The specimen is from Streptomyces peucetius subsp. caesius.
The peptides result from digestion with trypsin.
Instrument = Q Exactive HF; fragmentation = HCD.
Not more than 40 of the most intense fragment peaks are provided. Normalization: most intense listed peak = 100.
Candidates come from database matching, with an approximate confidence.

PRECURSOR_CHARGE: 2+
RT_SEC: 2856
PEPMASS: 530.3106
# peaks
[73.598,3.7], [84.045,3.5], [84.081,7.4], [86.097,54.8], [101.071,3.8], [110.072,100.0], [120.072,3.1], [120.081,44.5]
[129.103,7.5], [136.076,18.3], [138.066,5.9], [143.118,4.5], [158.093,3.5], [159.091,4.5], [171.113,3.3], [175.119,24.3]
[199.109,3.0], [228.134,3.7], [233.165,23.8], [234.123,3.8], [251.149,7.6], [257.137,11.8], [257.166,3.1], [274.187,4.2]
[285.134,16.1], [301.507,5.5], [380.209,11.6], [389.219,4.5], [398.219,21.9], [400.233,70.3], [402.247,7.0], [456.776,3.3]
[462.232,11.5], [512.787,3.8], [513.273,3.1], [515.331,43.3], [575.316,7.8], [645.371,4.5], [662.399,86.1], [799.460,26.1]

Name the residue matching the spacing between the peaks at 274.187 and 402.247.
The separation is 128.060, consistent with glutamine (Q) at residue mass 128.059.

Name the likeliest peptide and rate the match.
FLHFLQVR
Match confidence: 99%

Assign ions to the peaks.
84.045 is imm Q-NH3 | 86.097 is imm L/I | 101.071 is imm Q | 110.072 is imm H | 120.081 is imm F | 158.093 is y1-NH3 | 175.119 is y1 | 228.134 is int(QV) | 233.165 is a2 | 251.149 is int(LH) | 274.187 is y2 | 285.134 is int(HF) | 380.209 is b3-H2O | 389.219 is int(FLQ) | 398.219 is b3 | 400.233 is y6^2+ | 402.247 is y3 | 456.776 is y7^2+ | 515.331 is y4 | 645.371 is y5-NH3 | 662.399 is y5 | 799.460 is y6

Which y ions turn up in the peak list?
y1, y2, y3, y4, y5, y6 and y7.

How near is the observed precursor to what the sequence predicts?
The mass error is +3.9 ppm, as the calculated m/z is 530.3085.